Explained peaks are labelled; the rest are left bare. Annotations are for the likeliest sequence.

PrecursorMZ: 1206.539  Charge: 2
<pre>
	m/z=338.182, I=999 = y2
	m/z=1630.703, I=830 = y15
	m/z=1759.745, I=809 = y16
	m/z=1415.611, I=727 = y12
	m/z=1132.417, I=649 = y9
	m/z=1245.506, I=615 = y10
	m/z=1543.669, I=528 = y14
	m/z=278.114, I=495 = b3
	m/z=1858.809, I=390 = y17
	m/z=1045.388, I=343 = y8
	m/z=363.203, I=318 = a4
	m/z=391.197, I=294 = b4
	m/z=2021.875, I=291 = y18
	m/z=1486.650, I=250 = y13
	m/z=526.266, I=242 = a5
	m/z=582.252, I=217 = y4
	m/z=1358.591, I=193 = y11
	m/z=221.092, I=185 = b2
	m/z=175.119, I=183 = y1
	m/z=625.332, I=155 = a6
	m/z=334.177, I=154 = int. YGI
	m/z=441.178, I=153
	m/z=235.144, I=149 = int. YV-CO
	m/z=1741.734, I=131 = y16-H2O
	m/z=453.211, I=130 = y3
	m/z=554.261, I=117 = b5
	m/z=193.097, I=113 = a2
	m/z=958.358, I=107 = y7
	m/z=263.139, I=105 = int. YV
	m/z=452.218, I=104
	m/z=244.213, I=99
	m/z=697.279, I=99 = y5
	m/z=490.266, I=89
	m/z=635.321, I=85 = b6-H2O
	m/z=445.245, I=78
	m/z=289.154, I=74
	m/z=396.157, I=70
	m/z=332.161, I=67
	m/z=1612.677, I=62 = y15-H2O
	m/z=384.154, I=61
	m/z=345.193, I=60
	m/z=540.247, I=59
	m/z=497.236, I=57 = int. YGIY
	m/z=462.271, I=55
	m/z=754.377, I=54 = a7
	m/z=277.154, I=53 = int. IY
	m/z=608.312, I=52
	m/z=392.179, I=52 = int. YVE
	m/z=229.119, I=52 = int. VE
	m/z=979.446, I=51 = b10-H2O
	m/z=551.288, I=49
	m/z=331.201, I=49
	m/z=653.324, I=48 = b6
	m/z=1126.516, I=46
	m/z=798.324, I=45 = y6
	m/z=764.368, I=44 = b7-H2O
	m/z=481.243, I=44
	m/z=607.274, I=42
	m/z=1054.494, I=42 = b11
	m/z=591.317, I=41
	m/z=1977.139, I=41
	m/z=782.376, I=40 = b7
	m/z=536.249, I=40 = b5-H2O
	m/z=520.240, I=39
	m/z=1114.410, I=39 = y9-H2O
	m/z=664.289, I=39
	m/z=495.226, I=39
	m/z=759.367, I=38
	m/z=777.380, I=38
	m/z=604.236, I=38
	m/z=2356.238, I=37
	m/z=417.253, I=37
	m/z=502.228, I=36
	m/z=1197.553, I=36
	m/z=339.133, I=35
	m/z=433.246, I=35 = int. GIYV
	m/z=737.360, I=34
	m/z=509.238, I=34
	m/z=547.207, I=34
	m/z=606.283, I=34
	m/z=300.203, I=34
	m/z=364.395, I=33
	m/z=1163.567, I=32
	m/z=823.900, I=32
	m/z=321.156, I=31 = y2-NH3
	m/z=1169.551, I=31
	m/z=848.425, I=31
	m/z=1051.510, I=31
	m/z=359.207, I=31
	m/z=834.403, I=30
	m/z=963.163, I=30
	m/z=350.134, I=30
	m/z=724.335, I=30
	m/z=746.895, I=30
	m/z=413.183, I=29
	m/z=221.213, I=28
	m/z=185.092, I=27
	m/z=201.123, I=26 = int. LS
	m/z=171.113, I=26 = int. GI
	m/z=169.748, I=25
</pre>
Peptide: GYGIYVESGAGLLSSC(cam)TDEDYR (99%)
Modifications: carbamidomethylation on C16
Formula: C103H154N26O39S
Monoisotopic mass: 2411.0587 Da
Observed mass: 2411.063 Da

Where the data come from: Sample source (organism): Entamoeba histolytica HM-1:IMSS. Enzymatic digestion was performed using trypsin. Recorded on Orbitrap Fusion Lumos.